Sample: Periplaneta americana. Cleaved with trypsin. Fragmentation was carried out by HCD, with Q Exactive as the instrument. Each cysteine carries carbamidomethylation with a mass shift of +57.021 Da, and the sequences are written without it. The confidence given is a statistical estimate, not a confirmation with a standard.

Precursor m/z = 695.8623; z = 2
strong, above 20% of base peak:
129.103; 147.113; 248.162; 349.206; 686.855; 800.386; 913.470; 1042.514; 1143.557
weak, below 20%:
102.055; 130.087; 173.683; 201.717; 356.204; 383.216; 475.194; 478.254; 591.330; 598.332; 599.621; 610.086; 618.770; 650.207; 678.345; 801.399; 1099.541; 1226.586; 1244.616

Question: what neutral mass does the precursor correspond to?
1389.710 Da, which is the difference m/z − 1.00728 multiplied by 2.

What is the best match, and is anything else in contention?
RAQLESDLETTK
Confidence in the match: 99%

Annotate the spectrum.
147.113 y1, 248.162 y2, 349.206 y3, 478.254 y4, 591.330 y5, 356.204 b3, 598.332 b5, 800.386 b7, 913.470 b8, 1042.514 b9, 1143.557 b10, 1244.616 b11, 129.103 y1-H2O, 130.087 y1-NH3, 1226.586 b11-H2O, 686.855 precursor-H2O 2+, 102.055 Imm-E

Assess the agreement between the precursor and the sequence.
Referenced to the computed m/z of 695.8623, the error is +0.1 ppm.

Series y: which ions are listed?
y1, y2, y3, y4 and y5.

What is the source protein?
Uncharacterized protein (ANN_18862, A0ABQ8SRB8), residues 58 to 69; it is shared, with other genes numbering 1.

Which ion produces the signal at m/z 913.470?
m/z 913.470 represents b8, namely the first 8 residues (RAQLESDL), charge 1+.